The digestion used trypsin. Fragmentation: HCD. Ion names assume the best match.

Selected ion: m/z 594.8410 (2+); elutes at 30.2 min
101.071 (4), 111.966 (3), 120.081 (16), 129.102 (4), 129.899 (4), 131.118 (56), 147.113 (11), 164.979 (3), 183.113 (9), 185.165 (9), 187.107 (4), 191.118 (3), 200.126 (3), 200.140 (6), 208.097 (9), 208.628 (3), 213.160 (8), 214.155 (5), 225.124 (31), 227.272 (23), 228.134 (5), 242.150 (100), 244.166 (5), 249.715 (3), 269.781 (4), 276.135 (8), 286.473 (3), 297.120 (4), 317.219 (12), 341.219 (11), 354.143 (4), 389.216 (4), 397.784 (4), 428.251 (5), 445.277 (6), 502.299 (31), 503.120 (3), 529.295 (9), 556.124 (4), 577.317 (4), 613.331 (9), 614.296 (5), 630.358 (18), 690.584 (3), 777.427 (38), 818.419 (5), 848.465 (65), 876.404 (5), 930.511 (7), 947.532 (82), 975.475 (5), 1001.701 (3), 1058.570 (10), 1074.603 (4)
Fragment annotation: y1 +K (147.113), y3 +GI (317.219), y4 +Q (445.277), y5 +G (502.299), y6 +Q (630.358), y7 +F (777.427), y7^2 (389.216), y8 +A (848.465), y9 +V (947.532), b2 +LQ (242.150), b3 +V (341.219), y1-H2O (129.102), y4-NH3 (428.251), y6-NH3 (613.331), y9-NH3 (930.511), y10-NH3 (1058.570), b2-NH3 (225.124), a2 (214.155), internal QV-CO (200.140), internal QV (228.134), internal FQ (276.135), imm Q (101.071), imm F (120.081)
Candidate sequences:
  LQVAFQGQGIK	99%
Precursor error: +1.0 ppm
Matched intensity: 69%
Precursor neutral mass: 1187.667 Da